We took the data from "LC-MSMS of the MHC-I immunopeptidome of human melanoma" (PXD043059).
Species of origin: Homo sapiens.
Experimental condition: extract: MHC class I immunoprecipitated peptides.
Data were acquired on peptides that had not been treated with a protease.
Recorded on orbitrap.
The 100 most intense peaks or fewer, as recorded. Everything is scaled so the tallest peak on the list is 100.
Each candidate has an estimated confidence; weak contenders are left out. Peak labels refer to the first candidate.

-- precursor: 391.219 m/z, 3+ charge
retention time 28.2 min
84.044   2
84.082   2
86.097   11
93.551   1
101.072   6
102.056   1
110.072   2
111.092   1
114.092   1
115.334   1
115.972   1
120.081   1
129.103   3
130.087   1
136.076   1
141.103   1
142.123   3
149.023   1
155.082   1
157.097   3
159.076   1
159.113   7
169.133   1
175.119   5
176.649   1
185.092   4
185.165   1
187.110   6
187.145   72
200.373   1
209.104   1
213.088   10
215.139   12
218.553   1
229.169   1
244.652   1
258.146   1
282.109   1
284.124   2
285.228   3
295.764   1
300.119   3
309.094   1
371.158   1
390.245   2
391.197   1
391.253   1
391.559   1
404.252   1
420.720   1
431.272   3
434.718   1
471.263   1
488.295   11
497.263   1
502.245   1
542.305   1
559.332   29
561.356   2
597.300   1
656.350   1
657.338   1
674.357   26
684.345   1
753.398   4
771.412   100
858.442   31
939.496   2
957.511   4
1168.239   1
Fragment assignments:
mz,ion
84.082,imm K-NH3
86.097,imm L/I
157.097,int. SP-CO
159.113,int. VS-CO
175.119,y1
185.092,int. SP
187.110,int. VS
187.145,a2
213.088,int. PD
215.139,b2
244.652,y5++
282.109,int. SPD-H2O
284.124,int. PDA
300.119,int. SPD
371.158,int. SPDA
420.720,y9-H2O++
431.272,y4
471.263,y5-NH3
488.295,y5
542.305,y6-NH3
559.332,y6
656.350,y7-H2O
657.338,y7-NH3
674.357,y7
753.398,y8-H2O
771.412,y8
858.442,y9
939.496,y10-H2O
957.511,y10
First choice: TIVSPDAGGAKR (confidence 0.99)
Explained intensity: 90% | Backbone bonds with an ion: 8 of 11 | Source protein: Ribose-phosphate pyrophosphokinase 1 (PRPS1, P60891) | Protein's organism: Homo sapiens